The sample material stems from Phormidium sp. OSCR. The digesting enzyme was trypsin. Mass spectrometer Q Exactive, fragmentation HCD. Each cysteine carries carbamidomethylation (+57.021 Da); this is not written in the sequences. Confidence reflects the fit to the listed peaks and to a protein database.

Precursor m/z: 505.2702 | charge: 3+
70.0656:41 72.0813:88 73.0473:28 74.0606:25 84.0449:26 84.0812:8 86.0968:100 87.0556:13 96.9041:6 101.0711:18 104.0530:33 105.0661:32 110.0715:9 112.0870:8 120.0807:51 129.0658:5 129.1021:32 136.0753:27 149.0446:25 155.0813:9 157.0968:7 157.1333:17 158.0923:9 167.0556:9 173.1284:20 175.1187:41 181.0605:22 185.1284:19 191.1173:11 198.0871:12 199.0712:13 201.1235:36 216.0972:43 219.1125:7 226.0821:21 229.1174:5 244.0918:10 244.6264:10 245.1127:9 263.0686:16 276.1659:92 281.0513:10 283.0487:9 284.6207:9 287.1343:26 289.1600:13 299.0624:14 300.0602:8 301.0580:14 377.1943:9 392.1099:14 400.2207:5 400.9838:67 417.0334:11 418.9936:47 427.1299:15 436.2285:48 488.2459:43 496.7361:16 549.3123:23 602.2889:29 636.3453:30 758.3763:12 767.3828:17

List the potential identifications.
SQAILAATGVNPDTR (confident)

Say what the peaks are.
175.1187 = y1, 276.1659 = y2, 488.2459 = y4, 244.6264 = y4²⁺, 602.2889 = y5, 758.3763 = y7, 216.0972 = b2, 287.1343 = b3, 400.2207 = b4, 158.0923 = y1-NH3, 198.0871 = b2-H2O, 199.0712 = b2-NH3, 70.0656 = P immonium, 72.0813 = V immonium, 74.0606 = T immonium, 84.0449 = Q-NH3 immonium, 86.0968 = L/I immonium, 87.0556 = N immonium, 101.0711 = Q immonium, 112.0870 = R-NH3 immonium